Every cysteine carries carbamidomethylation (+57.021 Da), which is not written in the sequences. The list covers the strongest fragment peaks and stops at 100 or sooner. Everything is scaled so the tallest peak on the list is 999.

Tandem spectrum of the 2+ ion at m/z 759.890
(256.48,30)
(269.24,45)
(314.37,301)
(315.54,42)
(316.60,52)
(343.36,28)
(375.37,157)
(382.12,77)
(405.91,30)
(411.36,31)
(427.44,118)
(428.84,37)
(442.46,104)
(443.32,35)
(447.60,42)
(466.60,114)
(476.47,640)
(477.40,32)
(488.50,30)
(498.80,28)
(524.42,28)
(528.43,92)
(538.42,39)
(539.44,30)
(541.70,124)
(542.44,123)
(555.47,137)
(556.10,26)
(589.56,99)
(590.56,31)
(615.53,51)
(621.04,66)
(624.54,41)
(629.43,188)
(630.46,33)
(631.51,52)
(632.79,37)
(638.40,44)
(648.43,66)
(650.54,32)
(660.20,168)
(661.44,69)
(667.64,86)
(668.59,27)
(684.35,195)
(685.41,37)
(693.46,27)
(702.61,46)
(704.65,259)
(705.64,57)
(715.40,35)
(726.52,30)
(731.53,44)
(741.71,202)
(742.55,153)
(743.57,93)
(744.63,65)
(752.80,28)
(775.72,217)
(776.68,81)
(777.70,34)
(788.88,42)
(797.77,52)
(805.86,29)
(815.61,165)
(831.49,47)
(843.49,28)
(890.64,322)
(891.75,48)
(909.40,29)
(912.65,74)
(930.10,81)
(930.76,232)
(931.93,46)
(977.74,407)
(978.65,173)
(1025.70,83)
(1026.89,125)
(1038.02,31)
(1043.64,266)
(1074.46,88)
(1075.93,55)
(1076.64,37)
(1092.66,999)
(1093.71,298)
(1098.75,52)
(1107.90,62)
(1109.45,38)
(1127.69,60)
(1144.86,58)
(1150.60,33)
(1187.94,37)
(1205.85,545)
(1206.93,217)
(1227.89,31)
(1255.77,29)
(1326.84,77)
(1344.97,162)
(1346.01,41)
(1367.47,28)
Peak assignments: 375.37 is y3; 476.47 is y4; 589.56 is y5; 704.65 is y6; 775.72 is y7; 890.64 is y8; 977.74 is y9; 1092.66 is y10; 1205.85 is y11; 660.20 is y12++; 314.37 is b3; 427.44 is b4; 542.44 is b5; 629.43 is b6; 815.61 is b8; 930.76 is b9; 1043.64 is b10; 1144.86 is b11; 1344.97 is b13; 524.42 is b5-H2O; 726.52 is b7-H2O; 912.65 is b9-H2O; 1025.70 is b10-H2O; 1227.89 is b12-H2O; 1326.84 is b13-H2O; 477.40 is y4 13C; 590.56 is y5 13C; 630.46 is b6 13C; 705.64 is y6 13C; 776.68 is y7 13C; 891.75 is y8 13C; 931.93 is b9 13C; 978.65 is y9 13C; 1093.71 is y10 13C; 1206.93 is y11 13C; 1346.01 is b13 13C
Peptide: AEILDSDADITTVR
Posterior probability: 99%
Modifications: none; Formula: C63H107N17O26; Calculated mass: 1517.7573 Da; Matched intensity: 65%; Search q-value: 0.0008

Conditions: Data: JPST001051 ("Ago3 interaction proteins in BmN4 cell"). The sample analysed here came from Bombyx mori. Experimental condition: strain: BmN4; material: cell lysate; extract: anti-Ago3 immunoprecipitate. Proteolysis: trypsin. Fragment spectra were generated by CID and measured on LTQ Orbitrap Velos. Low-resolution MS/MS; allow 0.5 m/z on fragment masses.